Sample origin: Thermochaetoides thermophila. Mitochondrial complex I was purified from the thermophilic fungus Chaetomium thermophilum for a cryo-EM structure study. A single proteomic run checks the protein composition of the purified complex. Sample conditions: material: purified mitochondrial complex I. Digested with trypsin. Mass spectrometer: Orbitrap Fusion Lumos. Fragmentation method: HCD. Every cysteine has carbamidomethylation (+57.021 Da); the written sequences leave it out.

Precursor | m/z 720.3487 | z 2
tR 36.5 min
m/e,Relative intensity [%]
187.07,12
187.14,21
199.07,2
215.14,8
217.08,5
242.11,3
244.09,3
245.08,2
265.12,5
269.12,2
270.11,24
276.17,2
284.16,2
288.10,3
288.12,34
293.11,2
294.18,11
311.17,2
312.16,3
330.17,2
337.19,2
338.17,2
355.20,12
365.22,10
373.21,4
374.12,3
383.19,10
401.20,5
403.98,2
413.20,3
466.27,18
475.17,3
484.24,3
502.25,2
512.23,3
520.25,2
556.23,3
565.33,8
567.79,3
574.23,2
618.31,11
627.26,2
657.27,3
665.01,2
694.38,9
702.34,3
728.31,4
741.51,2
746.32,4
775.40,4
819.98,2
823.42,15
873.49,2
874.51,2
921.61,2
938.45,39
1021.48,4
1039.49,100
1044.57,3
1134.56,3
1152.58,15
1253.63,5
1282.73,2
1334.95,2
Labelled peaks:
- 187.07: b2
- 187.14: int(TL-CO)
- 199.07: int(DT-H2O)
- 215.14: int(TL)
- 217.08: int(DT)
- 245.08: int(DE)
- 270.11: b3-H2O
- 276.17: y2-H2O
- 288.12: b3
- 294.18: y2
- 312.16: int(DTL-H2O)
- 330.17: int(DTL)
- 365.22: y3
- 373.21: a4
- 374.12: int(DEE)
- 383.19: b4-H2O
- 401.20: b4
- 466.27: y4
- 475.17: int(TDEE)
- 484.24: b5-H2O
- 502.25: b5
- 520.25: y9^2
- 565.33: y5
- 567.79: y10-H2O^2
- 618.31: y11-H2O^2
- 694.38: y6
- 728.31: b7-H2O
- 746.32: b7
- 823.42: y7
- 938.45: y8
- 1021.48: y9-H2O
- 1039.49: y9
- 1134.56: y10-H2O
- 1152.58: y10
- 1253.63: y11
Proposed peptide: ADTLTDEEVTAFK [99%]
Chemical formula: C62H98N14O25
Matched intensity: 84%
Backbone bonds with an ion: 10 of 12
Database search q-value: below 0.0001
Species: Chaetomium thermophilum